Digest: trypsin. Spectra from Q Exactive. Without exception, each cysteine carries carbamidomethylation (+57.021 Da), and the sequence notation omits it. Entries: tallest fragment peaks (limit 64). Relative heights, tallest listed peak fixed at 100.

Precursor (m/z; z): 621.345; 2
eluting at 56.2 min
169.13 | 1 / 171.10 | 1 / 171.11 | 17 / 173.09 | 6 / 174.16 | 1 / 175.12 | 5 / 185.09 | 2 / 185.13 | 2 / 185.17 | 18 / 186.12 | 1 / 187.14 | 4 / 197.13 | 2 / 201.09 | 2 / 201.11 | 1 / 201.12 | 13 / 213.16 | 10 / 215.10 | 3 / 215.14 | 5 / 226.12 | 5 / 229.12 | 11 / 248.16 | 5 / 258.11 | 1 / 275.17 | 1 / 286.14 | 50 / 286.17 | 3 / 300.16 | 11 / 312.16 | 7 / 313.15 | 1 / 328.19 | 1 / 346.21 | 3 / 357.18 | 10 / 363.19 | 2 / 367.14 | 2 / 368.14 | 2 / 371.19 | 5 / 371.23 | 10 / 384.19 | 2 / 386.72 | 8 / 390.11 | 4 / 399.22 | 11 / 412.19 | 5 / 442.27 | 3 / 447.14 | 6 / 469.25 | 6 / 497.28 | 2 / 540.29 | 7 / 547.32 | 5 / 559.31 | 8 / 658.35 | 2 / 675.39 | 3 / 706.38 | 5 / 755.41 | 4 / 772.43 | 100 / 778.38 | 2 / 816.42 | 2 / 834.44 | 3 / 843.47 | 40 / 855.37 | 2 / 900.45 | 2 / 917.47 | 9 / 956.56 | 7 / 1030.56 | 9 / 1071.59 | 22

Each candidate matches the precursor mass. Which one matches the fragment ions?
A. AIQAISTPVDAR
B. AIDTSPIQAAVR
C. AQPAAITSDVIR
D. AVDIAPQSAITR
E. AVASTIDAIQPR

D

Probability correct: 99%
Matched peaks: 772.43: y7 | 286.14: b3 | 843.47: y8 | 1071.59: y10 | 171.11: b2 | 201.12: internal-DI-CO | 229.12: internal-DI | 300.16: internal-DIA | 399.22: b4 | 371.23: a4 | 386.72: y7²⁺ | 956.56: y9 | 226.12: internal-PQ | 175.12: y1 | 547.32: y5 | 215.14: internal-IT | 755.41: y7-NH3 | 187.14: internal-IT-CO | 675.39: y6 | 215.10: internal-VD | 197.13: internal-IT-H2O | 185.13: internal-IA | 497.28: internal-PQSAI | 384.19: internal-APQS | 658.35: y6-NH3 | 313.15: internal-PQS | 328.19: internal-VDI